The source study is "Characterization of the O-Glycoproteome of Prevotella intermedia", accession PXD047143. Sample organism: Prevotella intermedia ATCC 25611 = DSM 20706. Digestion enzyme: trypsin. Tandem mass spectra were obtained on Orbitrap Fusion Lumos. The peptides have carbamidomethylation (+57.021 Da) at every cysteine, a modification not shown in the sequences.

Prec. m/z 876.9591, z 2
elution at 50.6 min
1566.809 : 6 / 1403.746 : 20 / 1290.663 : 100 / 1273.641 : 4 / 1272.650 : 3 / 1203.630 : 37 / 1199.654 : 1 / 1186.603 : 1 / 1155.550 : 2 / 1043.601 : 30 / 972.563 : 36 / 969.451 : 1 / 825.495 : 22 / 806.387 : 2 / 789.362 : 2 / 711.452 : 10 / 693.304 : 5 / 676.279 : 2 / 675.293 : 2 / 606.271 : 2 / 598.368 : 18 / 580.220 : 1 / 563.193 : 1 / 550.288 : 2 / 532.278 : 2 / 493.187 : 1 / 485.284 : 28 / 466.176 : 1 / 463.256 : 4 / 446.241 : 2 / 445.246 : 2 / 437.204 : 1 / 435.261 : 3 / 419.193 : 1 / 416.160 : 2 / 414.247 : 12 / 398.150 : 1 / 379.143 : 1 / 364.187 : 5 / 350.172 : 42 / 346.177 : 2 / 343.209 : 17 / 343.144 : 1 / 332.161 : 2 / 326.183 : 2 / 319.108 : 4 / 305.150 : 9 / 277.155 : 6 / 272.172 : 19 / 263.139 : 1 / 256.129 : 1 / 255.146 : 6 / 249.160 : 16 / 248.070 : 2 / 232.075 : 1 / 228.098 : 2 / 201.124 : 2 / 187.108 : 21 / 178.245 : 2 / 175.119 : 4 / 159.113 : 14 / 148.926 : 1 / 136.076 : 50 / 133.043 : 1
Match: SVYISCAFNLIAAAPR (confidence 0.99)
Molecular formula: C79H125N21O22S | Calculated mass: 1751.9029 Da | Precursor error: +0.4 ppm | Cleavages seen: 14 of 15 | Precursor neutral mass: 1751.904 Da | Order not fixed by the main ion series: S1-V2
Peaks accounted for: 133.043: imm. C(cam) | 136.076: imm. Y | 159.113: a2 | 175.119: y1 | 187.108: b2 | 201.124: internal-IS | 232.075: internal-CA | 248.070: internal-SC | 249.160: internal-YI-28 | 255.146: y2-17 | 263.139: internal-VY | 272.172: y2 | 277.155: internal-YI | 319.108: internal-SCA | 326.183: y3-17 | 332.161: b3-18 | 343.209: y3 | 346.177: internal-YIS-18 | 350.172: b3 | 364.187: internal-YIS | 379.143: internal-CAF | 414.247: y4 | 435.261: a4 | 445.246: b4-18 | 446.241: internal-AFNL | 463.256: b4 | 466.176: internal-SCAF | 485.284: y5 | 493.187: internal-CAFN | 532.278: b5-18 | 550.288: b5 | 598.368: y6 | 711.452: y7 | 825.495: y8 | 972.563: y9 | 1043.601: y10 | 1155.550: b10 | 1186.603: y11-17 | 1203.630: y11 | 1272.650: y12-18 | 1273.641: y12-17 | 1290.663: y12 | 1403.746: y13 | 1566.809: y14